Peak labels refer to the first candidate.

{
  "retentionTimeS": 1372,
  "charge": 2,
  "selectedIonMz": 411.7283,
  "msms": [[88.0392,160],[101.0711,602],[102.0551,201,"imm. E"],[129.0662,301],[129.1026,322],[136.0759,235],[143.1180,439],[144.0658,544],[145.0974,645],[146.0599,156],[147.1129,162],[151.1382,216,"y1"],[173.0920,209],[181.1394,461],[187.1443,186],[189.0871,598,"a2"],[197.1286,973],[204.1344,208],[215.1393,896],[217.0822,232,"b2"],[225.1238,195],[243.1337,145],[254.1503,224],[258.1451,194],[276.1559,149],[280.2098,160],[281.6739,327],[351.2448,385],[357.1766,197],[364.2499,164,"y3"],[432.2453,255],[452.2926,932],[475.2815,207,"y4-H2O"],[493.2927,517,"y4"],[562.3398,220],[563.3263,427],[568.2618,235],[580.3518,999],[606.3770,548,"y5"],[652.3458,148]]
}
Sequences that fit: {"SEIENVK[Label:2H(4)]": 0.98}
PTMs: a SILAC label on K7; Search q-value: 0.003; Source protein: Keratin, type II cytoskeletal 71 (KRT71, Q3SY84); Protein's organism: Homo sapiens; Precursor neutral mass: 821.442 Da; Order taken from the database: S1-E2, N5-V6

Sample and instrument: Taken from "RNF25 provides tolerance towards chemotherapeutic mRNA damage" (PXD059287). Species of origin: Homo sapiens. Cleavage enzyme: trypsin. Which instrument and fragmentation? Q Exactive Plus and HCD.